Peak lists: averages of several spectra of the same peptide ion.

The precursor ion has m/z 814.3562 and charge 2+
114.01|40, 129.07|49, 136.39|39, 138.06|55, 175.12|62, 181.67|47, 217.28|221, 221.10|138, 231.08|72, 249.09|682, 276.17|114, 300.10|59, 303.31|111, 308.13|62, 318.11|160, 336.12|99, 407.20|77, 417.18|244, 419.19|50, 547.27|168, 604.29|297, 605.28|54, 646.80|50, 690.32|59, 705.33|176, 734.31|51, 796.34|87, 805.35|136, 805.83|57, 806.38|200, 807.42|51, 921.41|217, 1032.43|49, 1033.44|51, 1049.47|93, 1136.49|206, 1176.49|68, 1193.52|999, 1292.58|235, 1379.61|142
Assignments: 175.12 [y_1]; 221.10 [a_2]; 231.08 [b_2-H2O]; 249.09 [b_2]; 276.17 [y_2]; 318.11 [b_3-H2O]; 336.12 [b_3]; 417.18 [b_4-H2O]; 547.27 [y_4]; 604.29 [y_5]; 605.28 [y_5 isotope]; 646.80 [y_12^2]; 690.32 [y_13^2]; 705.33 [y_6]; 805.35 [p-H2O^2]; 805.83 [p-NH3^2]; 806.38 [y_7]; 921.41 [y_8]; 1032.43 [y_9-NH3]; 1033.44 [y_9-NH3 isotope]; 1049.47 [y_9]; 1136.49 [y_10]; 1176.49 [y_11-NH3]; 1193.52 [y_11]; 1292.58 [y_12]; 1379.61 [y_13]
Candidate: M(ox)TSVGSQDTTGPM(carb)TR (confidence 99%)
Modifications: oxidation on M1 and carbamylation on M13
Formula: C62H106N20O27S2
Share of listed intensity explained: 83%
Backbone bonds with an ion: 12 of 14
Source protein: Aconitate hydratase B (acnB, P36683)
Residues the ladder does not order: M1-T2, P12-M13

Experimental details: The biological material was derived from Escherichia coli. Precursor fragmentation: HCD.